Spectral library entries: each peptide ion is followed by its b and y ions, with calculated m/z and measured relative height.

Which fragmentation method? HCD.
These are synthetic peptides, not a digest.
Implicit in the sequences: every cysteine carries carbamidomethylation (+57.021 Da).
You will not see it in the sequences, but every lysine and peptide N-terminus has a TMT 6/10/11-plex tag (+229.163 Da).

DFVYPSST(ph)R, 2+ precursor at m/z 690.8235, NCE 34
(175.119 52) [y1]
(345.197 70) [b1]
(492.266 45) [b2]
(591.334 99) [b3]
(754.397 100) [b4]
(851.450 4) [b5]
(938.482 40) [b6]
(1025.514 6) [b7]
(1036.450 3) [y8]

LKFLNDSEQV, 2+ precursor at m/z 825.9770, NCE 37
(118.086 3) [y1]
(246.145 5) [y2]
(343.254 9) [b1]
(537.857 12) [b5^2]
(595.371 100) [b6^2]
(638.887 29) [b7^2]
(700.512 11) [b2]
(703.408 41) [b8^2]
(767.438 19) [b9^2]
(847.581 7) [b3]
(960.665 7) [b4]
(1074.708 5) [b5]
(1189.734 10) [b6]
(1276.767 3) [b7]
(1308.700 3) [y9]
(1405.809 7) [b8]

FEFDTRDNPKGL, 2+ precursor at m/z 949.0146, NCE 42
(377.239 52) [b1]
(506.281 67) [b2]
(546.381 13) [y3]
(565.330 45) [y8^2]
(570.780 10) [b7^2]
(643.434 98) [y4]
(653.350 18) [b3]
(696.378 10) [y10^2]
(757.477 41) [y5]
(768.377 100) [b4]
(869.424 12) [b5]
(872.504 14) [y6]
(1129.653 59) [y8]
(1140.552 20) [b7]
(1254.595 7) [b8]